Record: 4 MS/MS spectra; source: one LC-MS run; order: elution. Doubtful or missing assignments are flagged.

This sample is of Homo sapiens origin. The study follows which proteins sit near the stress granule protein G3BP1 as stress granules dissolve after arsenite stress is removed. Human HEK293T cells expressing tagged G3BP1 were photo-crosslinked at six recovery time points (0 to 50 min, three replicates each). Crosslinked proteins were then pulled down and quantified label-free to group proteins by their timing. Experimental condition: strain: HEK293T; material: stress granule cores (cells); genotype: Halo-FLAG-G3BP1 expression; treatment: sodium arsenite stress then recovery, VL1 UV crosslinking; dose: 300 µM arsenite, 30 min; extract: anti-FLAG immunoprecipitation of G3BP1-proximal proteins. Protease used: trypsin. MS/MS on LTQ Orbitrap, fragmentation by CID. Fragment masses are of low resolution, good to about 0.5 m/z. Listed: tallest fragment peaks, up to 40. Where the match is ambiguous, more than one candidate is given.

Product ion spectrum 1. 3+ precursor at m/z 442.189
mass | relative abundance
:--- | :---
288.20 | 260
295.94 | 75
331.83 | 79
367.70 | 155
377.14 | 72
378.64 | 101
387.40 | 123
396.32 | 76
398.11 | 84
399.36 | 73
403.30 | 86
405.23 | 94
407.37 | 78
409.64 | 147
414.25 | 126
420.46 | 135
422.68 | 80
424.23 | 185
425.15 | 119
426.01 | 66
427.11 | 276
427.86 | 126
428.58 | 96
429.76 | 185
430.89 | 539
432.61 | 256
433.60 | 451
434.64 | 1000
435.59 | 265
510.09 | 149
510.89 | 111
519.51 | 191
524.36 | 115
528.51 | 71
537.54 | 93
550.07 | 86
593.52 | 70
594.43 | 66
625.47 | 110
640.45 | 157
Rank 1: not identified

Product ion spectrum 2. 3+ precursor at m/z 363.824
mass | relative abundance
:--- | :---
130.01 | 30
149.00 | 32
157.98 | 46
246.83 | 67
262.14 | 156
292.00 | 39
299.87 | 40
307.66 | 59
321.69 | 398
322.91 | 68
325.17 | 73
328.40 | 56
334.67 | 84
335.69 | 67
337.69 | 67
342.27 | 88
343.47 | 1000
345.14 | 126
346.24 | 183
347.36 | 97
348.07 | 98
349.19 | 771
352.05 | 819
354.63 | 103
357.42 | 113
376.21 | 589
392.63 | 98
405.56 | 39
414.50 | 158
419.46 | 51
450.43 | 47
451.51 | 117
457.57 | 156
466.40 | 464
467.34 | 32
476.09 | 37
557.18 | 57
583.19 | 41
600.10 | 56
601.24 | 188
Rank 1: STMQELNSR, carrying an aluminium ion in place of three protons (+23.958 Da) at an undetermined site
Match confidence: high
Not ruled out: none
Assignments: 262.14 (y2+), 376.21 (y3+), 321.69 (y5++), 451.51 (y7++), 601.24 (b5+), 414.50 (b7++), 583.19 (b5-H2O+)

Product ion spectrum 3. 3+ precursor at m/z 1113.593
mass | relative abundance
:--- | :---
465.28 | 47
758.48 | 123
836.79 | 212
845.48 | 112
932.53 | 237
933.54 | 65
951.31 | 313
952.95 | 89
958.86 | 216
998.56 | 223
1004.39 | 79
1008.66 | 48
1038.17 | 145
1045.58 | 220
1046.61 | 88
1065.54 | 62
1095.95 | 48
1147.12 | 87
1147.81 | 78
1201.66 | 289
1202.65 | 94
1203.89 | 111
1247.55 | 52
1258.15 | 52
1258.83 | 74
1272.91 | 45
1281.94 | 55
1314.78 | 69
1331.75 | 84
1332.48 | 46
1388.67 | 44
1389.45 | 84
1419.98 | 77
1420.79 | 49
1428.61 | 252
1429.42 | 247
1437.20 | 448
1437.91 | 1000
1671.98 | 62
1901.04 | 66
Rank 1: GAGRSALGFWPTLAFLLC[Carbamidomethyl]SFPAATSPC[Carbamidomethyl]KILK at M+1
Match confidence: low
Not ruled out: none
Assignments: 758.48 (y6+), 845.48 (y7+), 1201.66 (b12+), 1247.55 (b24++), 1901.04 (b18-H2O+), 951.31 (b18-H2O++), 1281.94 (b25-H2O++), 1202.65 (b12+ iso1)

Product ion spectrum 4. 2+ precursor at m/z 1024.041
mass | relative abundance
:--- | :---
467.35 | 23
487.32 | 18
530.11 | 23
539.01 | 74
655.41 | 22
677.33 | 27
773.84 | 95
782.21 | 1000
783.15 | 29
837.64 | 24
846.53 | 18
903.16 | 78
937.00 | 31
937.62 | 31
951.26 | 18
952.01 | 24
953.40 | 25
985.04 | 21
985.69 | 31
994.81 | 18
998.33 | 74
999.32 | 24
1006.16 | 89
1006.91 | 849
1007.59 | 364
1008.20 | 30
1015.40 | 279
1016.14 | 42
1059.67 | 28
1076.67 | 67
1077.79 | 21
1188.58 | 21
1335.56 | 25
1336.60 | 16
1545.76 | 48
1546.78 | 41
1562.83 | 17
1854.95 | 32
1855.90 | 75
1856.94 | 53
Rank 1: unidentified